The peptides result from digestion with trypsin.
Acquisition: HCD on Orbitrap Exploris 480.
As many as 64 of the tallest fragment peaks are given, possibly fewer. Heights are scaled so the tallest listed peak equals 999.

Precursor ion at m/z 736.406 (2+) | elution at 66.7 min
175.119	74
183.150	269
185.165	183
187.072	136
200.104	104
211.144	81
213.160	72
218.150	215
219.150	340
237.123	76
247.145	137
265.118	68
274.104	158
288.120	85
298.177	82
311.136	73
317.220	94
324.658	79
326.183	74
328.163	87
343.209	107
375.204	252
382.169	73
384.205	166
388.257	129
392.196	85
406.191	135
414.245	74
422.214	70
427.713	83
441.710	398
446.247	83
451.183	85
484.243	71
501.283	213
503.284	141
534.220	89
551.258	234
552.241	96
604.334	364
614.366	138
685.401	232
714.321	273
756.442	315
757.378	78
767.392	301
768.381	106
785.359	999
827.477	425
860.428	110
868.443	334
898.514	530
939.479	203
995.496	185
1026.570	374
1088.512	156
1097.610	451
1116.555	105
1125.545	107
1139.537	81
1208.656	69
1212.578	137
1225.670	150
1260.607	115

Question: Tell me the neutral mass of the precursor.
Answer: 1470.797 Da, found by subtracting 1.00728 from the m/z and multiplying the difference by 2.

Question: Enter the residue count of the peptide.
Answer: 15 residues in total.

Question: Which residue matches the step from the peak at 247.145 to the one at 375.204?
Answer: The distance between the peaks is 128.059, which fits the residue mass of glutamine (Q), 128.059.

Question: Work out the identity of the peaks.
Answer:
175.12	y1
219.15	a2
247.15	b2
326.18	y3-NH3
328.16	internal QAQ
343.21	y3
375.20	b3
414.25	y4
501.28	y5
604.33	y13-H2O++
614.37	y6
685.40	y7
756.44	y8
827.48	y9
898.51	y10
1026.57	y11
1097.61	y12
1208.66	b13-H2O
1225.67	y13

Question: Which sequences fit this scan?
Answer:
#1 FVQAQAAAALSAPAR (99%)

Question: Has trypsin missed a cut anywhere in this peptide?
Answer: It has none.

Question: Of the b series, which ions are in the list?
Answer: b2 and b3.

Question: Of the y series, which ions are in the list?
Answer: y1, y3, y4, y5, y6, y7, y8, y9, y10, y11, y12 and y13.